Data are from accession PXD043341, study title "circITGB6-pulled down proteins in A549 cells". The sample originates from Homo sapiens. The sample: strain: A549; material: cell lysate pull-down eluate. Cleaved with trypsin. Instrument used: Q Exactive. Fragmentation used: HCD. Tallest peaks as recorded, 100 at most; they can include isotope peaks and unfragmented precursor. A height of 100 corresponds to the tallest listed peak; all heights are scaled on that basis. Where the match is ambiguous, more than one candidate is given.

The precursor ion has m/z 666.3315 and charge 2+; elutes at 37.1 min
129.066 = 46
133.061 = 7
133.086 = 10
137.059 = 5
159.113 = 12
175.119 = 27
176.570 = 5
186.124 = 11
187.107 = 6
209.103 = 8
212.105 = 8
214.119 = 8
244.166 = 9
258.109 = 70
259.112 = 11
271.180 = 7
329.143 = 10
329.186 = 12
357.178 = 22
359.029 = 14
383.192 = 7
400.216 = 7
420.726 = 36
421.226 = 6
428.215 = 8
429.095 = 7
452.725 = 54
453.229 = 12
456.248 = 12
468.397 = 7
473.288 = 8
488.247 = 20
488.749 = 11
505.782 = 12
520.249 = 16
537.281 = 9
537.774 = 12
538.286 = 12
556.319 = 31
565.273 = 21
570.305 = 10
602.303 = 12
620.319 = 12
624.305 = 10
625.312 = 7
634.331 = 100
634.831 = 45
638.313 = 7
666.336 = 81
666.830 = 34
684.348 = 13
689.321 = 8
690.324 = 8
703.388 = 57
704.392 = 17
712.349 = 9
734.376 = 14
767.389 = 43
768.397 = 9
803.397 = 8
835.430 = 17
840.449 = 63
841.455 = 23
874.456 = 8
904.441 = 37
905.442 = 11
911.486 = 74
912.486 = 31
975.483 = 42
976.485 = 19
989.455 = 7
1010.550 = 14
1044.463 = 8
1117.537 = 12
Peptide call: GAEVAHFM[Oxidation]NALR, probability 99%
Error: +2.4 ppm
Backbone bonds with an ion: 9 of 11
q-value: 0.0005
Protein match: 5'-nucleotidase (NT5E, P21589)
Position in protein: 98-109
Protein's organism: Homo sapiens
Observed mass: 1330.648 Da
Residues the ladder does not order: G1-A2, N9-A10
Identified fragments:
- 129.066: b2
- 175.119: y1
- 209.103: int(AH)
- 258.109: b3
- 259.112: b3 13C
- 271.180: y2-NH3
- 357.178: b4
- 420.726: y7-CH4SO 2+
- 421.226: y7-CH4SO 2+ 13C
- 428.215: b5
- 452.725: y7 2+
- 453.229: y7 2+ 13C
- 456.248: y8-CH4SO 2+
- 473.288: y4
- 488.247: y8 2+
- 488.749: y8 2+ 13C
- 505.782: y9-CH4SO 2+
- 537.281: a6
- 537.774: y9 2+
- 556.319: y5-CH4SO
- 565.273: b6
- 570.305: y10-CH4SO 2+
- 602.303: y10 2+
- 620.319: y5
- 634.331: p-CH4SO 2+
- 634.831: p-CH4SO 2+ 13C
- 666.336: p 2+
- 684.348: a7
- 703.388: y6-CH4SO
- 704.392: y6-CH4SO 13C
- 712.349: b7
- 767.389: y6
- 768.397: y6 13C
- 840.449: y7-CH4SO
- 841.455: y7-CH4SO 13C
- 904.441: y7
- 905.442: y7 13C
- 911.486: y8-CH4SO
- 912.486: y8-CH4SO 13C
- 975.483: y8
- 976.485: y8 13C
- 1010.550: y9-CH4SO
- 1044.463: b10